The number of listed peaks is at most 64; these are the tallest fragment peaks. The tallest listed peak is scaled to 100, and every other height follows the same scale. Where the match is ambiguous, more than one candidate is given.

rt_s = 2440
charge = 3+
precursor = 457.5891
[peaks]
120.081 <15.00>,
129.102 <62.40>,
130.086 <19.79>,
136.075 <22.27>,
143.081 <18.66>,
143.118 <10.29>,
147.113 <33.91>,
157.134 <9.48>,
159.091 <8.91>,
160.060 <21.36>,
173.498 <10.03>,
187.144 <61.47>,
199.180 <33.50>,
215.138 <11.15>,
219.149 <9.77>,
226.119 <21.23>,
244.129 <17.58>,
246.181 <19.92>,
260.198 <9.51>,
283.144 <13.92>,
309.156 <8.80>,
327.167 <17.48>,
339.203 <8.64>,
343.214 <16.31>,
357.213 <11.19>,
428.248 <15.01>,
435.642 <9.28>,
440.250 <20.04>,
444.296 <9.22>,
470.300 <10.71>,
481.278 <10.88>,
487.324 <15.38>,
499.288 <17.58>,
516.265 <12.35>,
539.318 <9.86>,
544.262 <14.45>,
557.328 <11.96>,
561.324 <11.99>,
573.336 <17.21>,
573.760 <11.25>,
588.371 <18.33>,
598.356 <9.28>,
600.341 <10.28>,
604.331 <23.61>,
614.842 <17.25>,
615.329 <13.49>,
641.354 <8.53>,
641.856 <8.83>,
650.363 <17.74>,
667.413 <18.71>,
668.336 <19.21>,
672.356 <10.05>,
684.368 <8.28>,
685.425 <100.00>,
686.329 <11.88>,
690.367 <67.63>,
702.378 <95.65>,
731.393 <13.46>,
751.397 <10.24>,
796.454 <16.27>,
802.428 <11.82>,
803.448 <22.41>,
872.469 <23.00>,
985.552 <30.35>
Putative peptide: no peptide assigned
Precursor neutral mass: 1369.745 Da

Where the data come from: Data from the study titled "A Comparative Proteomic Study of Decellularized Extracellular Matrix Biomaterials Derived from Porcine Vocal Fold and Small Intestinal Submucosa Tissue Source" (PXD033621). This sample is of Sus scrofa origin. Proteins were subjected to digestion with trypsin. Acquired on Orbitrap Fusion.